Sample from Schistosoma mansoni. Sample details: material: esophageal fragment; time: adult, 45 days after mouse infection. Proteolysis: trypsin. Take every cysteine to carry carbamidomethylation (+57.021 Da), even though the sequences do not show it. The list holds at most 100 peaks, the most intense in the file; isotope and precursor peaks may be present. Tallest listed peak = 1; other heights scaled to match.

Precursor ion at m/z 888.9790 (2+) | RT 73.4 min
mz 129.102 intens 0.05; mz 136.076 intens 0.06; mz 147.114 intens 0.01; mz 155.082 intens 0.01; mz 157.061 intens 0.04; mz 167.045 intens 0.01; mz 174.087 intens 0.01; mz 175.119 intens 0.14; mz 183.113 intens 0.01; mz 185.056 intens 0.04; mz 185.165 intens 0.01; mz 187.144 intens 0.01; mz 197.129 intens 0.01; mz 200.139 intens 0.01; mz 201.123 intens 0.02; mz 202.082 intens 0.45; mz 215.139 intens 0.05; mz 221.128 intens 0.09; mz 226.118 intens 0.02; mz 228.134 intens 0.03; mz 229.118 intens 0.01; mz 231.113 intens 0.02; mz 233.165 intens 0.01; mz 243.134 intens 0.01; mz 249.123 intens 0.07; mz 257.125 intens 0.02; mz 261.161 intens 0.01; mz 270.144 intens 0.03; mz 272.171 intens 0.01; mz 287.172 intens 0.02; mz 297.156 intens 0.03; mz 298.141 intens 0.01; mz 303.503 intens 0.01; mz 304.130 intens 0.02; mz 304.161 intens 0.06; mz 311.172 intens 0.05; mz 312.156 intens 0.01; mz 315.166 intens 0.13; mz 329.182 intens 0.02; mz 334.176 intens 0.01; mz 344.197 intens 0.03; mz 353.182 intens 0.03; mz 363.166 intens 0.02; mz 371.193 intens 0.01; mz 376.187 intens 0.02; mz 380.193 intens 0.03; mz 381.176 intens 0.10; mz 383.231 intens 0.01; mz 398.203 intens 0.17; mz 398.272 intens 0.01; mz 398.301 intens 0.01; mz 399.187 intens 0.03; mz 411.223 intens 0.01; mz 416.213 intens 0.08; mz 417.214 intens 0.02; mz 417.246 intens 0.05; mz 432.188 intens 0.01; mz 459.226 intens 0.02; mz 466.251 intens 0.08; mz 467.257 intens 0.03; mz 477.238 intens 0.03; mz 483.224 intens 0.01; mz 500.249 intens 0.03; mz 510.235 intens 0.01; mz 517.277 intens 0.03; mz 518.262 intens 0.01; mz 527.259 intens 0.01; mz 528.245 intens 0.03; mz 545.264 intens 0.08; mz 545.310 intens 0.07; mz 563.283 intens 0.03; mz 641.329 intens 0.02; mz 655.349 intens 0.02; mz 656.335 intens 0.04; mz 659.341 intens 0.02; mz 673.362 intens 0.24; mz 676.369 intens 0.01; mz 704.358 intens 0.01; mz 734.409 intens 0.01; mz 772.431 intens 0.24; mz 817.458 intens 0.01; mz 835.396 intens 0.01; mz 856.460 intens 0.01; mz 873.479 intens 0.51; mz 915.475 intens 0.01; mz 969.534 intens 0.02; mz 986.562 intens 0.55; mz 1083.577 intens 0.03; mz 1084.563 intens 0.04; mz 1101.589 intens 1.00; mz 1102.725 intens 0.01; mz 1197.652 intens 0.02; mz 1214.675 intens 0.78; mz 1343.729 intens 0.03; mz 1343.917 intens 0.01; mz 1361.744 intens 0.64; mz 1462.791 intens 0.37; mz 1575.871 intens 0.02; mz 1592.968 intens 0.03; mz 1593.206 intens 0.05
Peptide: SNLTFLDLTVQQIER
Probability correct: 0.99
Modified residues: none
Calculated monoisotopic mass: 1775.9418 Da
Cleavages seen: 13 of 14
Organism: Schistosoma mansoni
Order not shown by the fragments: S1-N2
Annotation: 175.119 (y(1)), 304.161 (y(2)), 417.246 (y(3)), 545.310 (y(4)), 673.362 (y(5)), 772.431 (y(6)), 873.479 (y(7)), 986.562 (y(8)), 1101.589 (y(9)), 1214.675 (y(10)), 1361.744 (y(11)), 1462.791 (y(12)), 1575.871 (y(13)), 202.082 (b(2)), 315.166 (b(3)), 416.213 (b(4)), 563.283 (b(5)), 676.369 (b(6)), 655.349 (y(5)-H2O), 656.335 (y(5)-NH3), 856.460 (y(7)-NH3), 969.534 (y(8)-NH3), 1083.577 (y(9)-H2O), 1084.563 (y(9)-NH3), 1197.652 (y(10)-NH3), 1343.729 (y(11)-H2O), 185.056 (b(2)-NH3), 297.156 (b(3)-H2O), 298.141 (b(3)-NH3), 398.203 (b(4)-H2O), 399.187 (b(4)-NH3), 659.341 (b(6)-NH3), 174.087 (a(2)), 287.172 (a(3)), 183.113 (internal-TV-H2O), 187.144 (internal-LT-CO), 197.129 (internal-LT-H2O), 200.139 (internal-NL-CO), 201.123 (internal-TV), 215.139 (internal-LT), 221.128 (internal-TF-CO), 228.134 (internal-NL), 229.118 (internal-LD), 231.113 (internal-TF-H2O), 233.165 (internal-FL-CO), 243.134 (internal-IE), 249.123 (internal-TF), 257.125 (internal-QQ), 261.161 (internal-FL), 311.172 (internal-NLT-H2O), 329.182 (internal-NLT), 353.182 (internal-QIE-H2O), 371.193 (internal-QIE), 376.187 (internal-FLD), 477.238 (internal-TFLD), 417.214 (b(4) M+1)